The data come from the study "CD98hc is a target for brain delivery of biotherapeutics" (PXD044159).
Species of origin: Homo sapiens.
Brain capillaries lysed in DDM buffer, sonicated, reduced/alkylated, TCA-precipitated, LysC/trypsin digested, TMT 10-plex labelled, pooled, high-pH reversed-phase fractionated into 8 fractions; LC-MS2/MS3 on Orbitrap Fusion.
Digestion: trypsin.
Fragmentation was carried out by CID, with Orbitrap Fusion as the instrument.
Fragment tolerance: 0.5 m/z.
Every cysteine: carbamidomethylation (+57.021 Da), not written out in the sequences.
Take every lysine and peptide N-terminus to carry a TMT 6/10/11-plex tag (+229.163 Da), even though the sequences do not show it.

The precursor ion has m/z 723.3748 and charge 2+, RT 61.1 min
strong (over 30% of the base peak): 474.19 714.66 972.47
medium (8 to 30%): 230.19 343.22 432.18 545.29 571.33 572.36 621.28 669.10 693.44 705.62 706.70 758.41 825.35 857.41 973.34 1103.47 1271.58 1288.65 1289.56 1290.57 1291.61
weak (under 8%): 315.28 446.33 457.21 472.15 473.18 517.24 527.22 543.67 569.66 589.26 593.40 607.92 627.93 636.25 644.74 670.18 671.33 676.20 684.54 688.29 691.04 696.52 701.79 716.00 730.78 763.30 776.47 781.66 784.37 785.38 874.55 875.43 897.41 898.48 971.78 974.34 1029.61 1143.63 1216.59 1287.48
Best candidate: LMFHVDNGAGR
Conf.: 0.90
Calculated monoisotopic mass: 1444.7448 Da | Mass error: -6.7 ppm | Share of listed intensity explained: 53% | Backbone bonds with an ion: 8 of 10 | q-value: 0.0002 | Observed mass: 1444.735 Da
Fragment ions: 474.19 (y5), 589.26 (y6), 688.29 (y7), 825.35 (y8), 972.47 (y9), 1103.47 (y10), 343.22 (b1), 621.28 (b3), 758.41 (b4), 857.41 (b5), 1143.63 (b8), 572.36 (b8++), 1271.58 (b10), 315.28 (a1), 446.33 (a2), 593.40 (a3), 714.66 (precursor-H2O++), 973.34 (y9 13C)